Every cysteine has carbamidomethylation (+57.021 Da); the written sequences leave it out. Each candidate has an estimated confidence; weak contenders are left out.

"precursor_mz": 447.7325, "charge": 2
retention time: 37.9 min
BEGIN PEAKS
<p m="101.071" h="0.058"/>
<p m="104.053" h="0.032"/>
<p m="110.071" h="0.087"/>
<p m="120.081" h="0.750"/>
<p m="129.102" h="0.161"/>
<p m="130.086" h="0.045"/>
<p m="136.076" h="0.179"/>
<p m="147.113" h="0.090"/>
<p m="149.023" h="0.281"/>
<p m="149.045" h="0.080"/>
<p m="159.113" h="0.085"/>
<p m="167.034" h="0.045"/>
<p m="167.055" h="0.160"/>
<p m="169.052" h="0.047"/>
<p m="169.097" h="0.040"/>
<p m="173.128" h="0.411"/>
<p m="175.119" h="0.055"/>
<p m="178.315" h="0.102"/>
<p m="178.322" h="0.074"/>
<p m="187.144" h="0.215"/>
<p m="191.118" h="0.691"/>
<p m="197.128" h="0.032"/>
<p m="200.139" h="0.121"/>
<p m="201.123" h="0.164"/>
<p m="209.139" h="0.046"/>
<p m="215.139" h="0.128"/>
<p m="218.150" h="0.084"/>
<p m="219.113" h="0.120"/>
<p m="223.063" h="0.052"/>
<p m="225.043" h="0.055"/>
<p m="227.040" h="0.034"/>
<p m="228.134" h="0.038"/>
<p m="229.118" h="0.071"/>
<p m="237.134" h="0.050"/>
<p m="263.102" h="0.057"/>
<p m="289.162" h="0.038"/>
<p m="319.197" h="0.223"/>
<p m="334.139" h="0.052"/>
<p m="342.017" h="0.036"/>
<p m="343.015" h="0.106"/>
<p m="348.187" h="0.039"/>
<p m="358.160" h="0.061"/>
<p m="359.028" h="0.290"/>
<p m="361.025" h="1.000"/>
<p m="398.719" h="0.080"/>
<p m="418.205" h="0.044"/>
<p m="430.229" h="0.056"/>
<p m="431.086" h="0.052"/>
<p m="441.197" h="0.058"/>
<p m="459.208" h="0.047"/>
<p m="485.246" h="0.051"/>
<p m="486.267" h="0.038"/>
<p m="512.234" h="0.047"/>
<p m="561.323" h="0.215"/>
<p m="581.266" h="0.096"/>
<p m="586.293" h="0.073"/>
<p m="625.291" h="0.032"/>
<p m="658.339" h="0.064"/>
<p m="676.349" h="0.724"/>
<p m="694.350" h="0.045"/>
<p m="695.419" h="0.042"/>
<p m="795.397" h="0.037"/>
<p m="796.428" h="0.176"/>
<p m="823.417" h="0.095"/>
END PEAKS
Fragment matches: 147.113 y1 +K | 218.150 y2 +A | 319.197 y3 +T | 561.323 y5 +LE | 676.349 y6 +D | 823.417 y7 +F | 219.113 b2 +AF | 334.139 b3 +D | 129.102 y1-H2O | 130.086 y1-NH3 | 200.139 y2-H2O | 201.123 y2-NH3 | 430.229 y4-H2O | 658.339 y6-H2O | 191.118 a2 | 358.160 int(DLE) | 459.208 int(DLET) | 120.081 imm. F
Putative peptide: AFDLETAK - 0.85 or AFDIETAK - 0.10
Precursor mass error: +1.1 ppm | Intensity explained: 43%

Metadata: Recorded for this sample: organism: Homo sapiens; method: Orbitrap Fusion Lumos, trypsin digest, EThcD. The proteins were cleaved with trypsin. MS2 fragmentation method: HCD.